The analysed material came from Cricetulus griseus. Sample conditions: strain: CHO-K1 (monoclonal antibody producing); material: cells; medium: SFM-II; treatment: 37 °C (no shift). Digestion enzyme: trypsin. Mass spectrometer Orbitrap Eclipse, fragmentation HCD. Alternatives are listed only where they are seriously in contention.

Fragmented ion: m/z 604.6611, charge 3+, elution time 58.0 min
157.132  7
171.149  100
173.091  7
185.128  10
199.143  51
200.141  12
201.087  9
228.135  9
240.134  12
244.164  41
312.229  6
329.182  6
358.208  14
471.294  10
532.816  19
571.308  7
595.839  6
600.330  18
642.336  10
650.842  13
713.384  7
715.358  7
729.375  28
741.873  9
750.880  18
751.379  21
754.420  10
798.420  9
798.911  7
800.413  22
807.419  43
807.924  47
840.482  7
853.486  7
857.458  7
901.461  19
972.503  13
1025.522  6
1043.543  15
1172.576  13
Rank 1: VVIAEKEAATAEELNPK
Match confidence: 99%
PTMs: none | Precursor error: -3.4 ppm | Matched intensity: 87% | Backbone bonds with an ion: 14 of 16 | Precursor neutral mass: 1810.961 Da | Stretches of unproven order: P16-K17
Annotated peaks: 244.164 = y2 | 358.208 = y3 | 471.294 = y4 | 600.330 = y5 | 729.375 = y6 | 800.413 = y7 | 901.461 = y8 | 972.503 = y9 | 1043.543 = y10 | 1172.576 = y11 | 650.842 = y12(2+) | 715.358 = y13(2+) | 750.880 = y14(2+) | 807.419 = y15(2+) | 199.143 = b2 | 312.229 = b3 | 840.482 = b8 | 1025.522 = y10-H2O | 642.336 = y12-NH3(2+) | 741.873 = y14-H2O(2+) | 798.420 = y15-H2O(2+) | 798.911 = y15-NH3(2+) | 171.149 = a2 | 157.132 = int(IA-CO) | 173.091 = int(AT) | 185.128 = int(IA) | 201.087 = int(AE) | 228.135 = int(LN) | 329.182 = int(AEK) | 751.379 = y14(2+) M+1 | 807.924 = y15(2+) M+1